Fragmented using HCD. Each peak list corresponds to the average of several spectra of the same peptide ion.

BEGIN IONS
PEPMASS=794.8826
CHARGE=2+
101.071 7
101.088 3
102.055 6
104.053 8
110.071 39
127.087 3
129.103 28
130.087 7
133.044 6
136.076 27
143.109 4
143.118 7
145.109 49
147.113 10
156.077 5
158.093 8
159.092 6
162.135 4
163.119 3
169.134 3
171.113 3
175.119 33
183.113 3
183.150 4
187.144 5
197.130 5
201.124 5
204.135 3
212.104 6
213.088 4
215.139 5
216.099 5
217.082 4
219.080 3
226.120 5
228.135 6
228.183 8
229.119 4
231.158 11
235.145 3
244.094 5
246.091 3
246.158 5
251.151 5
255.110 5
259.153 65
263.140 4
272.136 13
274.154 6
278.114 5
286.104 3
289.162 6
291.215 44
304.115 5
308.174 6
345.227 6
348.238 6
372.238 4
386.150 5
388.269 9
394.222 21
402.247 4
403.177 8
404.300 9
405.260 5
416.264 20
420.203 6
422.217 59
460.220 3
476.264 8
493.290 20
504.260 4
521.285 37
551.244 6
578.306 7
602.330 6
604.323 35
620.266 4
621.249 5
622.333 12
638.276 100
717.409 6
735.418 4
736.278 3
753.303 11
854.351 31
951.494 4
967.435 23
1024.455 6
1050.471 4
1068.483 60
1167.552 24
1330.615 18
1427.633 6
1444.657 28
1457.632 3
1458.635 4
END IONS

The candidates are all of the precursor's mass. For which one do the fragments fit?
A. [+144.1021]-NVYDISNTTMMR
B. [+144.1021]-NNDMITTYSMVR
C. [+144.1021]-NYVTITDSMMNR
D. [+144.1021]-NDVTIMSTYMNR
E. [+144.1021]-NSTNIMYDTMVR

C
In terms of matched b and y ions, the counts are 5 for A, 3 for B, 17 for C, 5 for D and 3 for E.

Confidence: 0.99
Ion assignments:
175.119,y1
289.162,y2
420.203,y3
551.244,y4
638.276,y5
753.303,y6
854.351,y7
967.435,y8
1068.483,y9
1167.552,y10
1330.615,y11
259.153,b1
422.217,b2
521.285,b3
622.333,b4
735.418,b5
951.494,b7
158.093,y1-NH3
272.136,y2-NH3
403.177,y3-NH3
620.266,y5-H2O
621.249,y5-NH3
736.278,y6-NH3
1050.471,y9-H2O
504.260,b3-NH3
604.323,b4-H2O
717.409,b5-H2O
231.158,a1
394.222,a2
493.290,a3
183.113,int(VT-H2O)
187.144,int(TI-CO)
197.130,int(TI-H2O)
201.124,int(VT)
215.139,int(TI)
217.082,int(TD)
219.080,int(SM)
235.145,int(YV-CO)
246.091,int(MN)
263.140,int(YV)
286.104,int(TDS-H2O)
304.115,int(TDS)
104.053,Imm-M
136.076,Imm-Y
145.109,cleaved tag